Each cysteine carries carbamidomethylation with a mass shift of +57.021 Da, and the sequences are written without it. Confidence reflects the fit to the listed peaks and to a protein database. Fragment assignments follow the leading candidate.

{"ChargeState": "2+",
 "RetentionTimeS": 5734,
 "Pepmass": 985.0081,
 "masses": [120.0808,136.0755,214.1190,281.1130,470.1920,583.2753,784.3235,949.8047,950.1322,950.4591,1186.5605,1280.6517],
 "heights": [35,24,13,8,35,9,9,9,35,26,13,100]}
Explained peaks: y_11 at 1280.6517, b_2 at 214.1190, immonium F at 120.0808
Rank 1: VNTFNIPGVEENTFFLK
Probability correct: 60%
Could also be: another sequence or form (40%)

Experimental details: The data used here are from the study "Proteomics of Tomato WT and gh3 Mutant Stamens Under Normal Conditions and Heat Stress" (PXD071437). organism=Solanum lycopersicum. Digestion of the proteins employed trypsin. Source instrument: Q Exactive.